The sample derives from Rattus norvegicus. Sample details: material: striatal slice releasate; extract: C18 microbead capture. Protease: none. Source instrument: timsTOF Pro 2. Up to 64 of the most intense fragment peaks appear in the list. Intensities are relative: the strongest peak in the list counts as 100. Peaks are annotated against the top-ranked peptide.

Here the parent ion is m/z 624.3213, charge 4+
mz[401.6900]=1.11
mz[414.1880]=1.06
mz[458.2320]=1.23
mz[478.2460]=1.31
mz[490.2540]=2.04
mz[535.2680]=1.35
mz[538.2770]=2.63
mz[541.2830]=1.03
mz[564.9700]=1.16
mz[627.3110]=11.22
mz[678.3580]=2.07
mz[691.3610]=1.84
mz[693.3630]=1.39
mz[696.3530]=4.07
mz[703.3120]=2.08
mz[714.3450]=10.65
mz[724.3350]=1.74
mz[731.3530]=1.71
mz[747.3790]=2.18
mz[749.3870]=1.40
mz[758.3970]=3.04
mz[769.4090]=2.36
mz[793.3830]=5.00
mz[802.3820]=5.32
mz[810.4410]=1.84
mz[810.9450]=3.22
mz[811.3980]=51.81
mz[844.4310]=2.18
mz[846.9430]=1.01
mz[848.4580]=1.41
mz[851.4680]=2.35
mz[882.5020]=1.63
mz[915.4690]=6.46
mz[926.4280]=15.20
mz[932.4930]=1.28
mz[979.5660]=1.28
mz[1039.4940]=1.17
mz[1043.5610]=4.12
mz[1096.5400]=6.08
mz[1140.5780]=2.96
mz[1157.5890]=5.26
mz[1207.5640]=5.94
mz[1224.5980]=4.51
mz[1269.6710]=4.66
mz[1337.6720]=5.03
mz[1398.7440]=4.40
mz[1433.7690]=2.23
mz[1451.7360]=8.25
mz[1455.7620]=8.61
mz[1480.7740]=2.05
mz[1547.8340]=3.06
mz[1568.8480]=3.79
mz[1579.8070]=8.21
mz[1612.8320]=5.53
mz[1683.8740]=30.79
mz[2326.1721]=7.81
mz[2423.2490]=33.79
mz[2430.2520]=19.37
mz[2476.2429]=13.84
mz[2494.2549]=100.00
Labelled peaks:
ion	m/z
p	2494.2549
y7	811.3980
y22	2423.2490
b16	1683.8740
y8	926.4280
y5	627.3110
y6	714.3450
b14	1455.7620
y13	1451.7360
y14	1579.8070
y21	2326.1721
b9	915.4690
y10	1096.5400
y11-NH3	1207.5640
b8	802.3820
b11	1157.5890
y12	1337.6720
y7-H2O	793.3830
y11	1224.5980
b13	1398.7440
b10	1043.5610
y6-H2O	696.3530
b15	1568.8480
b11-NH3	1140.5780
b9-CH4SO	851.4680
b7	703.3120
internal PSHRIS	678.3580
y4	490.2540
b13-NH3++	691.3610
internal PSHR	478.2460
b10-CH4SO	979.5660
b9++	458.2320
y9	1039.4940
y15+++	564.9700
b8++	401.6900
y15++	846.9430
Possible sequences:
1. APSGRM[Oxidation]SVLKNLQGLDPSHRISD (0.99)
PTMs: oxidation on M6 | Monoisotopic mass: 2493.2758 Da | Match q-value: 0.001 | Protein: Cholecystokinin (Cck, P01355) | Location: 72-94 | Order taken from the database: S3-S7, R20-D23